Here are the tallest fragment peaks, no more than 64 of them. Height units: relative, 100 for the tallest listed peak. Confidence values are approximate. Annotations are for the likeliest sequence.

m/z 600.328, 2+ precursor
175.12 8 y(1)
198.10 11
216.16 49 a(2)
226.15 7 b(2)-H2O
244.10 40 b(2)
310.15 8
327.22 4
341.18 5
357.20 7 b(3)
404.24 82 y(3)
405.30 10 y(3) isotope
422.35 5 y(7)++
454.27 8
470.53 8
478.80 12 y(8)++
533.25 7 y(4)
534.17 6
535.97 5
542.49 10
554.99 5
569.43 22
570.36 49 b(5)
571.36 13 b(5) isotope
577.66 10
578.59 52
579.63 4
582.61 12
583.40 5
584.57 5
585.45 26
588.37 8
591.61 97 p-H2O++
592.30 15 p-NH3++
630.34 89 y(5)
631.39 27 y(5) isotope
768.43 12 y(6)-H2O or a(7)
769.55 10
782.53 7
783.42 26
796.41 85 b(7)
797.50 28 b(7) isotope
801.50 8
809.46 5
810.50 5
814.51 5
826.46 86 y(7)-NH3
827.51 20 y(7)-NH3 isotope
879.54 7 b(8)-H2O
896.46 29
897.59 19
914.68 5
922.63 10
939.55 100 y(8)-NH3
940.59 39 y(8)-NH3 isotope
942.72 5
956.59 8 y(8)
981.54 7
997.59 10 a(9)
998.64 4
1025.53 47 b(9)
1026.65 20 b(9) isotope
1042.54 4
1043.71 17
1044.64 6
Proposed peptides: {"(+57.02)-SVIGRPETQR": "more likely than not, 70%"}
Precursor neutral mass: 1198.641 Da

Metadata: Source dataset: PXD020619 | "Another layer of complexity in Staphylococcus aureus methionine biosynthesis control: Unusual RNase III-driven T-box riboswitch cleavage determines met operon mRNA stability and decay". The biological material was derived from Staphylococcus aureus subsp. aureus str. Newman. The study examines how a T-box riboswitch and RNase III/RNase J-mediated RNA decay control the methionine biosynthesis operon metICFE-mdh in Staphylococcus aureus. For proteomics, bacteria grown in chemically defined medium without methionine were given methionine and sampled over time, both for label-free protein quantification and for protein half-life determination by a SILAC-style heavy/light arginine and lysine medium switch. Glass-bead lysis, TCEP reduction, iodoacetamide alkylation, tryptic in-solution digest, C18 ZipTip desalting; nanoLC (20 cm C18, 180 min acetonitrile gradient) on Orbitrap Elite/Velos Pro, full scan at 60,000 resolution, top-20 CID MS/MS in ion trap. Experimental condition: strain: Newman; material: cells; medium: chemically defined medium without methionine; treatment: methionine addition after methionine deprivation; dose: 10 mM methionine; time: 240 min after methionine addition; method: Orbitrap Elite, label-free. Cleaved with trypsin. Fragmentation used: CID. Fragment tolerance: 0.5 m/z.